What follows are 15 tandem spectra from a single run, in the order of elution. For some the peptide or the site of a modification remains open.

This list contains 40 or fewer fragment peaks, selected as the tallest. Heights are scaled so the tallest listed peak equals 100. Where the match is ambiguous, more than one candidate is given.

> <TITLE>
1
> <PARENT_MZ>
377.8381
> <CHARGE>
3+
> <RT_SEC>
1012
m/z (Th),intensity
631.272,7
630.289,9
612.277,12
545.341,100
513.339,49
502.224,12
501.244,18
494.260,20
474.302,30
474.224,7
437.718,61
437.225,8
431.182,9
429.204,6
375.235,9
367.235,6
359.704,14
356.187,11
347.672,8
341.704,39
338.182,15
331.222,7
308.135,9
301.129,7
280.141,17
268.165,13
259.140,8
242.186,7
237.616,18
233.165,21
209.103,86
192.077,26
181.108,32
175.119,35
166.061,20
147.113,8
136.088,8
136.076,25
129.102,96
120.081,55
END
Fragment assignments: 175.12 is y1 +R, 338.18 is y2 +Y, 501.24 is y3 +Y, 630.29 is y4 +E, 431.18 is b4, 502.22 is b5 +A, 612.28 is y4-H2O, 474.22 is a5, 136.08 is imm. Y
Best match: GRC(cam)GAEYYR, probability 95%
Formula: C47H70N16O15S
Source protein: Proteoglycan 4b (prg4b, A0A8C4IS11)
Stretches of unproven order: G1-G4

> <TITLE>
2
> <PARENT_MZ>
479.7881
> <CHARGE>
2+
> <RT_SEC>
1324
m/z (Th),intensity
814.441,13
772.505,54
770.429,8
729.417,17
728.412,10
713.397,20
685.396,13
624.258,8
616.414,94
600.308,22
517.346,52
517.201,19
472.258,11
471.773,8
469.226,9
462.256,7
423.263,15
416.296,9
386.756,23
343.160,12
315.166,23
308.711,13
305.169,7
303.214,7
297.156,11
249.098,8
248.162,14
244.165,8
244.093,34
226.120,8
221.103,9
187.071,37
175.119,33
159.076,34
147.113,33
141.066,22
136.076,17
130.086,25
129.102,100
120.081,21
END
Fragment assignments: 147.11 is y1 +K, 303.21 is y2 +R, 416.30 is y3 +L, 616.41 is y5 +SI, 308.71 is y5^2, 244.09 is b2 +DQ, 343.16 is b3 +V, 129.10 is y1-H2O, 130.09 is y1-NH3, 315.17 is a3
Best match: DQVSILRK, probability 75%; none of these, probability 25%

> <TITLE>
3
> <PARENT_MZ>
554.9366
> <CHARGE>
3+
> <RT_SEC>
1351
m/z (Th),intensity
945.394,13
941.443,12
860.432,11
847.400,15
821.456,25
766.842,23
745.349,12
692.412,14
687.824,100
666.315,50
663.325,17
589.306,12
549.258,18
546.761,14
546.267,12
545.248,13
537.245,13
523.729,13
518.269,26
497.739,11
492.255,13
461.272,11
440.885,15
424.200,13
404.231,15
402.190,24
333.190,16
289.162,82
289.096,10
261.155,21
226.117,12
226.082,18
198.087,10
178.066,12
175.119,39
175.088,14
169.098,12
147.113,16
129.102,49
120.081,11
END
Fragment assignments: 175.12 is y1 +R, 289.16 is y2 +N, 402.19 is y6^2, 440.89 is y10^3, 860.43 is b7, 687.82 is b11^2, 766.84 is y12-NH3^2, 549.26 is prec-NH3^3, 120.08 is imm. F
Best match: INDRVFDRNEDNR, probability 60%; none of these, probability 40%
Likely co-fragmented peptide: ITAHYEDDEANAASR/3 at m/z 554.92, with 333.19 is y3, 518.27 is y5, 589.31 is y6, 945.39 is b8

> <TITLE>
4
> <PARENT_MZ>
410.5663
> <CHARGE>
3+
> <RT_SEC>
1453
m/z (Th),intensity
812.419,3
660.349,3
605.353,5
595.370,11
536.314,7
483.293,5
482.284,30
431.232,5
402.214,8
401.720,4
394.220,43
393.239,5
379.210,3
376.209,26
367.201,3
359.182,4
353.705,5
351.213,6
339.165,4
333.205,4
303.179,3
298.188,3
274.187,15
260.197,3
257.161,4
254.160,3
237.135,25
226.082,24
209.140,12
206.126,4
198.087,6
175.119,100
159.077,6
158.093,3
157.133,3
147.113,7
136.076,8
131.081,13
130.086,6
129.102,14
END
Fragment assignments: no assignments
Best match: not identified

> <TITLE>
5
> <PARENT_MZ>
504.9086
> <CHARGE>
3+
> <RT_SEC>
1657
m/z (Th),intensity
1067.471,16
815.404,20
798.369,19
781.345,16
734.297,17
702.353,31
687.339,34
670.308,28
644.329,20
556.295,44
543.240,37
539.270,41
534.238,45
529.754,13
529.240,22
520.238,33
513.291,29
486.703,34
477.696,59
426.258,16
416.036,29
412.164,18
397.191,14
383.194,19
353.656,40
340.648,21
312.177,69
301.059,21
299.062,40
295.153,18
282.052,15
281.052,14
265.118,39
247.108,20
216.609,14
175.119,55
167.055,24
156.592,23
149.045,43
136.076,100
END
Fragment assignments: no assignments
Best match: unidentified

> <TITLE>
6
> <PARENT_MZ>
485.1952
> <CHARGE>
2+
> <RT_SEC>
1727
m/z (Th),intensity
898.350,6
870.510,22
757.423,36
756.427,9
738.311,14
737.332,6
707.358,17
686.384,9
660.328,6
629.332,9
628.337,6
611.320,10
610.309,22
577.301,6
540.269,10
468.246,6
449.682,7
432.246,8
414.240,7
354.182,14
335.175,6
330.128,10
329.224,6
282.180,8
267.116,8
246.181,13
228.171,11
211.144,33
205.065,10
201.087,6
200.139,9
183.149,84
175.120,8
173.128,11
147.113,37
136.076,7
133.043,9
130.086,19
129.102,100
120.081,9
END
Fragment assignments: no assignments
Best match: none found

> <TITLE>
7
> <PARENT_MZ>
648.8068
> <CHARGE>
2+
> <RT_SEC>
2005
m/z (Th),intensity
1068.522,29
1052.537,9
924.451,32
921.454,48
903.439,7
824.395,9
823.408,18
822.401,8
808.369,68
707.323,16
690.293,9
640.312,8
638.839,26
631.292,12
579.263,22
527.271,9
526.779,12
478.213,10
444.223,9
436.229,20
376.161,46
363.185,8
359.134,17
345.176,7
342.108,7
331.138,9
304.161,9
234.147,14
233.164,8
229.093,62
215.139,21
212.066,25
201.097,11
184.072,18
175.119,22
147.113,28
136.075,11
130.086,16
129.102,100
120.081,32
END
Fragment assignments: no assignments
Best match: unidentified

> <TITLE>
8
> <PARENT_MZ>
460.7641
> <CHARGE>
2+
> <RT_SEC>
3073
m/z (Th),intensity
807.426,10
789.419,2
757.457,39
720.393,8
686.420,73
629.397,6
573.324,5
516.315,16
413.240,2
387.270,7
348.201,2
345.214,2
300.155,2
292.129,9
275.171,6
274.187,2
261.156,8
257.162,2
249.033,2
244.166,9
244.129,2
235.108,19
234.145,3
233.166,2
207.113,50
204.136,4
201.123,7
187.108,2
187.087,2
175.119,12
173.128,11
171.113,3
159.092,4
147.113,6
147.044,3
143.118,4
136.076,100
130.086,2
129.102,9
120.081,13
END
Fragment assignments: 175.12 is y1 +R, 274.19 is y2 +V, 387.27 is y3 +L, 516.32 is y4 +E, 629.40 is y5 +L, 686.42 is y6 +G, 757.46 is y7 +A, 235.11 is b2 +YA, 292.13 is b3 +G, 257.16 is y2-NH3, 207.11 is a2, 143.12 is int GL-CO, 171.11 is int GL, 300.16 is int GLE, 413.24 is int GLEL, 136.08 is imm. Y
Best match: YAGLELVR, probability 99%
Formula: C42H69N11O12
Source protein: von Willebrand factor (vwf, A0A8C4DJT8)
Stretches of unproven order: none

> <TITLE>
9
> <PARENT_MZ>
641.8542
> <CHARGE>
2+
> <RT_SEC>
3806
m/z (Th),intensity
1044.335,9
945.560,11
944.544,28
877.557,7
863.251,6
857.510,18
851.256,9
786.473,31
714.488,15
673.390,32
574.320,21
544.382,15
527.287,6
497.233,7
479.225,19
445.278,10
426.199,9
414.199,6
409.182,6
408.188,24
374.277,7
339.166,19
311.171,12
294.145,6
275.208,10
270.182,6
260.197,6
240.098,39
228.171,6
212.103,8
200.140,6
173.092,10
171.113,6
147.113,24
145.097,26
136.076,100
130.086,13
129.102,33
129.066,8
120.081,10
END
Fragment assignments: no assignments
Best match: no reliable match

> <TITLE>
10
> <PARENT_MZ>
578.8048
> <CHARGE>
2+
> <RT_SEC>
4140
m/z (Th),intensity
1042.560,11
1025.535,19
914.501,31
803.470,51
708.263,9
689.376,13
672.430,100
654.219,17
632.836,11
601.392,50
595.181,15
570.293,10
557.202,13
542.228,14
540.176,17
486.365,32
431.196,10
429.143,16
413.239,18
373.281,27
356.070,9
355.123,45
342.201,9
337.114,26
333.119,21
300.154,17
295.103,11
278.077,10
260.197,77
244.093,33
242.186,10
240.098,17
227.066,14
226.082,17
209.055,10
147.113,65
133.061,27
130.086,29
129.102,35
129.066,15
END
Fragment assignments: no assignments
Best match: unknown

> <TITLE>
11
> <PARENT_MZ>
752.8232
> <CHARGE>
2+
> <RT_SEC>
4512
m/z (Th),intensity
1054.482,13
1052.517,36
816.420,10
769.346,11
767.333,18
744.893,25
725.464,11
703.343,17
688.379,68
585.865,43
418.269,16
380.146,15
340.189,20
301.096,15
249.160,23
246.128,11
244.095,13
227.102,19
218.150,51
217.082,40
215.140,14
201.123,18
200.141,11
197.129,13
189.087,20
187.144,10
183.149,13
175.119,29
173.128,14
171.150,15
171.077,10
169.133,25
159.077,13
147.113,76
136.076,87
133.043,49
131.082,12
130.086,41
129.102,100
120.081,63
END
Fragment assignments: no assignments
Best match: unknown

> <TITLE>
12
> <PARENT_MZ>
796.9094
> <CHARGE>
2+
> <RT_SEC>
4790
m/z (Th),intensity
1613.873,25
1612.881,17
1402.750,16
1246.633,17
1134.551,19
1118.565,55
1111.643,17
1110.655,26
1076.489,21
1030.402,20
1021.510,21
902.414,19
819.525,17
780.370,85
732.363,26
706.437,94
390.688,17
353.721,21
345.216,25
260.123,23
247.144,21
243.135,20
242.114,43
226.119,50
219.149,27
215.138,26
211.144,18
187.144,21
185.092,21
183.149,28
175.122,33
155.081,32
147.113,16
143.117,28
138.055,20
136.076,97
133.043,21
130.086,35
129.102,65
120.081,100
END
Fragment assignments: no assignments
Best match: none found

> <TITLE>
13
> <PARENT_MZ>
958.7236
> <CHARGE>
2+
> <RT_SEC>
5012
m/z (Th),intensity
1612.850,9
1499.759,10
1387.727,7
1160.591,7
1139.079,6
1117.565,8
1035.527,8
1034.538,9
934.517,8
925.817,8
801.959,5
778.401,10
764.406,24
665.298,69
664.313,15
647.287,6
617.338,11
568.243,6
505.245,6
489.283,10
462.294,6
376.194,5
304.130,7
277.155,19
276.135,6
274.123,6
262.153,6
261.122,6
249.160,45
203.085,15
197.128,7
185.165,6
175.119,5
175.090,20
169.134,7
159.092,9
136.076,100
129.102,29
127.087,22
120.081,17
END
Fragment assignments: no assignments
Best match: unknown

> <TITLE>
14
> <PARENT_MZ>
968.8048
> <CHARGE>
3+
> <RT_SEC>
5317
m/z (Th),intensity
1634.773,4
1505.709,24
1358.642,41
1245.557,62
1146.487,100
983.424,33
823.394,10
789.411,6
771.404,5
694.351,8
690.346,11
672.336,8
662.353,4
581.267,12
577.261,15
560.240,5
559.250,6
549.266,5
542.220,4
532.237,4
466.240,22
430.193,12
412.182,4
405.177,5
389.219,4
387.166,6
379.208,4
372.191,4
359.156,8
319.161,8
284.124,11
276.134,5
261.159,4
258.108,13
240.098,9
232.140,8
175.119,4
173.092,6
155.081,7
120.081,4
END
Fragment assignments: no assignments
Best match: not identified
Some peaks fit a peptide that may have been co-isolated: ATEQFLVYC(cam)EIDSFGR/2 at m/z 967.95, with 173.09 is b2, 175.12 is y1, 232.14 is y2, 379.21 is y3, 430.19 is b4, 466.24 is y4, 577.26 is b5, 581.27 is y5, 690.35 is b6, 694.35 is y6, 789.41 is b7, 823.39 is y7, 983.42 is y8, 1146.49 is y9, 1245.56 is y10, 1358.64 is y11, 1505.71 is y12

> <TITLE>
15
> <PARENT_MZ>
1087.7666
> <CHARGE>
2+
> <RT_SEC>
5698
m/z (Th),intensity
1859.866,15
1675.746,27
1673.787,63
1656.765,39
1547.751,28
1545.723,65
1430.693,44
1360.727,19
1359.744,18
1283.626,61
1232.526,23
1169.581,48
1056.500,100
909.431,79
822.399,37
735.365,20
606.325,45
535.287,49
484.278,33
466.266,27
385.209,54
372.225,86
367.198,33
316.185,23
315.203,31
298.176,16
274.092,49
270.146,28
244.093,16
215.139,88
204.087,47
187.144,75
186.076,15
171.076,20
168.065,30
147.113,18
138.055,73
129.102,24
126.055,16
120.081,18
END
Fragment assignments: no assignments
Best match: none found
Some peaks fit a peptide that may have been co-isolated: TLTSVQDFNLFSSEAYGPAK/2 at m/z 1088.04, with 147.11 is y1, 215.14 is b2, 315.20 is y3, 316.19 is b3, 372.23 is y4, 535.29 is y5, 606.33 is y6, 735.37 is y7, 822.40 is y8, 909.43 is y9, 1056.50 is y10, 1169.58 is y11, 1283.63 is y12, 1430.69 is y13, 1545.72 is y14, 1673.79 is y15

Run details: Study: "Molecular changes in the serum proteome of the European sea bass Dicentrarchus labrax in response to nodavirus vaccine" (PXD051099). Species: Dicentrarchus labrax. The study characterises the serum proteome of European sea bass by shotgun proteomics and compares serum from fish vaccinated against red-spotted grouper nervous necrosis nodavirus (RGNNV) with serum from unvaccinated fish. The sample: material: blood serum. The protease used was trypsin. Analysis was carried out on Orbitrap Exploris 480.